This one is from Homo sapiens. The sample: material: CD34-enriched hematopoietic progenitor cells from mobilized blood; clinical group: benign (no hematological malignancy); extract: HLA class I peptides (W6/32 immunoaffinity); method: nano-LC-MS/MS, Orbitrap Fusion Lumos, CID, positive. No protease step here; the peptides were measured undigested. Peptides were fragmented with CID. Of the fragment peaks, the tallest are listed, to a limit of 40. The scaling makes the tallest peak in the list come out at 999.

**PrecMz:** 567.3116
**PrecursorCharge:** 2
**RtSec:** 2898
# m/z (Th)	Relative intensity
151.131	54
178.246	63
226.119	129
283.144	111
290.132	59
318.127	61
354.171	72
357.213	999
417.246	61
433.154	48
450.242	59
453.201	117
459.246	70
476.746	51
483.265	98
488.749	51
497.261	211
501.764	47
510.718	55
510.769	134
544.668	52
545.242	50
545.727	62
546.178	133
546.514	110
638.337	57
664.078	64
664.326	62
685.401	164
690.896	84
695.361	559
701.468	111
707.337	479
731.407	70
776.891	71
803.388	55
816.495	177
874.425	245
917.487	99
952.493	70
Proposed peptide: MWDTRIAKL (prob. 0.99)
Chemical formula: C51H84N14O13S; Monoisotopic mass: 1132.6063 Da; Protein match: DNA replication complex GINS protein PSF2 (GINS2, Q9Y248); Taxon: Homo sapiens; Residues whose order the peaks leave open: M1-W2, T4-I6
Explained peaks:
  290.132 a2
  318.127 b2
  433.154 b3
  501.764 b8^2
  701.468 y6
  803.388 b6
  816.495 y7
  874.425 b7